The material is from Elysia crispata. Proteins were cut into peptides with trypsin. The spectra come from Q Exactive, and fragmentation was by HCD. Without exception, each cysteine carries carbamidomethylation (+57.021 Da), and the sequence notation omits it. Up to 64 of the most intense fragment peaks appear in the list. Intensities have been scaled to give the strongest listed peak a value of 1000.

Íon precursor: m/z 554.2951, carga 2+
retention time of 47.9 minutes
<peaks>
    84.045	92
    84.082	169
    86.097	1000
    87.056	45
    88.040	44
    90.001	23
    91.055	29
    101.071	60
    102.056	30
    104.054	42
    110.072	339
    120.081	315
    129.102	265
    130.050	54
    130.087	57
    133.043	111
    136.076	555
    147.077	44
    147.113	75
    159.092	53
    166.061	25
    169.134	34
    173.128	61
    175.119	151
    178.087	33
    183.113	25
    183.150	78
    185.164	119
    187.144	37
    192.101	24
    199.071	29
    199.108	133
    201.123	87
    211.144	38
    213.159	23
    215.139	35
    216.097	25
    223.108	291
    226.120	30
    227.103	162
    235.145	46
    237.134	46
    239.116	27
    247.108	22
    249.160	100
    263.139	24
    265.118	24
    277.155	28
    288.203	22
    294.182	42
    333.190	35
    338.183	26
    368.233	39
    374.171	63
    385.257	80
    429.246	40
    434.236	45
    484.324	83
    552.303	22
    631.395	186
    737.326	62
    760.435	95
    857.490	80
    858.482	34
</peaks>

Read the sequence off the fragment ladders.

From precursor m/z 554.2951 and charge 2+, the neutral mass comes to 1106.576 Da.

y-ion ladder, read starting at the C-terminus, from H2O plus a proton (19.018):
y1 175.119: +156.101 = R
y2 288.203: +113.084 = L/I
y3 385.257: +97.054 = P
y4 484.324: +99.067 = V
y5 631.395: +147.071 = F
y6 760.435: +129.040 = E
y7 857.490: +97.055 = P
MH+ - last y ion: 250.09 = a gap consistent with S + Y

Partial sequence: <250.09>PEFVPLR. L = Leu or Ile.

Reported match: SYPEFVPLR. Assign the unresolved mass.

- SY: calculated 250.095, observed 250.09
Calculated mass 1106.576 Da; observed 1106.576 Da.

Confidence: confident
Ion assignments:
mz,ion
86.097,L/I immonium
136.076,Y immonium
120.081,F immonium
223.108,a2
631.395,y5
227.103,internal-PE
175.119,y1
199.108,internal-PE-CO
760.435,y6
84.045,E-H2O immonium
484.324,y4
385.257,y3
857.490,y7
183.150,internal-PL-CO
374.171,internal-PEF
429.246,y7++
368.233,y3-NH3
211.144,internal-PL
102.056,E immonium
288.203,y2